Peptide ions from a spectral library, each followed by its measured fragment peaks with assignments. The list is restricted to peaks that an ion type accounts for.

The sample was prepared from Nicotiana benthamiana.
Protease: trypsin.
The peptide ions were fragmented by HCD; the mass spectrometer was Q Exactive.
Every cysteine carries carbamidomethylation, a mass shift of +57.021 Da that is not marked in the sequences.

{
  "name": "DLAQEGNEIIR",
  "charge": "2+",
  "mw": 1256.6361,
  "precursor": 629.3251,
  "data": [[175.119, 239, "y1"], [200.103, 243, "int. AQ"], [201.123, 1000, "a2"], [229.118, 763, "b2"], [258.107, 60, "int. QE"], [288.202, 173, "y2"], [300.155, 202, "b3"], [329.144, 48, "int. AQE"], [401.286, 96, "y3"], [428.213, 43, "b4"], [470.746, 191, "y8-H2O²⁺"], [479.750, 31, "y8²⁺"], [512.319, 36, "y4-H2O"], [557.255, 39, "b5"], [644.373, 76, "y5"], [701.393, 687, "y6"], [812.426, 71, "y7-H2O"], [830.436, 922, "y7"], [940.483, 94, "y8-H2O"], [941.469, 236, "y8-NH3"], [958.494, 451, "y8"], [1011.519, 27, "y9-H2O"], [1012.511, 49, "y9-NH3"], [1029.531, 437, "y9"]]
}
How sure: confident

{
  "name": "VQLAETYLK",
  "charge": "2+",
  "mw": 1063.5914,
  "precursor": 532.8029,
  "data": [[200.139, 61, "a2"], [211.107, 298, "b2-NH3"], [228.134, 674, "b2"], [247.107, 94, "int. TY-H2O"], [260.196, 157, "y2"], [265.118, 69, "int. TY"], [341.219, 74, "b3"], [423.259, 124, "y3"], [474.262, 171, "y8-H2O²⁺"], [524.306, 204, "y4"], [653.349, 169, "y5"], [724.386, 507, "y6"], [837.470, 1000, "y7"], [948.502, 257, "y8-NH3"], [965.534, 71, "y8"]]
}
How sure: confident

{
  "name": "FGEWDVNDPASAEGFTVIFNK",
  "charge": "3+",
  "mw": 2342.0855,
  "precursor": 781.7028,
  "data": [[159.091, 466, "imm(W)"], [205.096, 475, "b2"], [261.156, 522, "y2"], [334.139, 426, "b3"], [408.224, 937, "y3"], [521.310, 648, "y4"], [620.371, 475, "y5"], [635.248, 503, "b5"], [721.424, 404, "y6"], [848.357, 296, "b7"], [925.513, 1000, "y8"], [1054.558, 559, "y9"]]
}
How sure: confident